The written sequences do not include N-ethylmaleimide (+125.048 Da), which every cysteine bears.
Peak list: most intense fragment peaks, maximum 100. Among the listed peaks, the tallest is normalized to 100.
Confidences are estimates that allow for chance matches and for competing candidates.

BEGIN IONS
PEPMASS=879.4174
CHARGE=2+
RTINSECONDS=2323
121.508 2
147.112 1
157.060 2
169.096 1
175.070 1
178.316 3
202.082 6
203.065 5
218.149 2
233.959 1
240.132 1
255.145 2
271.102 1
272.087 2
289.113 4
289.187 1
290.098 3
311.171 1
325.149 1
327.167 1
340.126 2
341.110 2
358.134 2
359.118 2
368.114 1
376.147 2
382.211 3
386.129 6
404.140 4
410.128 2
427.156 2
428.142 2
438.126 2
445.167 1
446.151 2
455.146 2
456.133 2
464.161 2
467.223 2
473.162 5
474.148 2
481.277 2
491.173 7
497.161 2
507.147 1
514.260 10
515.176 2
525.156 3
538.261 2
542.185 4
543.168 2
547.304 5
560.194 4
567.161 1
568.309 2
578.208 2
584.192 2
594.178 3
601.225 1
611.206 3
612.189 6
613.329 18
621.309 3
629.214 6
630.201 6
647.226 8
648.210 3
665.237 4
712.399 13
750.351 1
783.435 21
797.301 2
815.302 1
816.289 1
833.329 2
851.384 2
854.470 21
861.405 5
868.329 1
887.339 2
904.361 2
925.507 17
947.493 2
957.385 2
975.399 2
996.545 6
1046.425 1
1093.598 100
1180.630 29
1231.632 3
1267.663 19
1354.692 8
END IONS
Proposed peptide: SDSNSSSPAAAAVVN(-17.03)GAAAK - leaning, 70%; else other - doubtful, 30%
Observed mass: 1756.820 Da
Annotation: 147.11 (y1 +K) | 218.15 (y2 +A) | 289.19 (y3 +A) | 514.26 (y6 +N(-17.03)GA) | 613.33 (y7 +V) | 712.40 (y8 +V) | 783.44 (y9 +A) | 854.47 (y10 +A) | 925.51 (y11 +A) | 996.55 (y12 +A) | 1093.60 (y13 +P) | 547.30 (y13 2+) | 1180.63 (y14 +S) | 1267.66 (y15 +S) | 1354.69 (y16 +S) | 203.07 (b2 +SD) | 290.10 (b3 +S) | 404.14 (b4 +N) | 491.17 (b5 +S) | 578.21 (b6 +S) | 665.24 (b7 +S) | 833.33 (b9 +PA) | 904.36 (b10 +A) | 975.40 (b11 +A) | 272.09 (b3-H2O) | 386.13 (b4-H2O) | 473.16 (b5-H2O) | 474.15 (b5-NH3) | 560.19 (b6-H2O) | 647.23 (b7-H2O) | 648.21 (b7-NH3) | 887.34 (b10-NH3) | 957.39 (b11-H2O) | 175.07 (a2) | 376.15 (a4) | 169.10 (int PA) | 202.08 (int SN) | 240.13 (int PAA) | 271.10 (int SNS-H2O) | 289.11 (int SNS) | 311.17 (int PAAA) | 325.15 (int VN(-17.03)GA) | 327.17 (int SPAA) | 382.21 (int PAAAA) | 481.28 (int PAAAAV)

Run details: Organisms in this study: Yarrowia lipolytica and Rhodotorula toruloides. Recorded for this sample: strain: IFO0880; material: cells; method: label-free data-dependent acquisition, Orbitrap Fusion Lumos. Enzyme: trypsin. How were the ions fragmented? By HCD.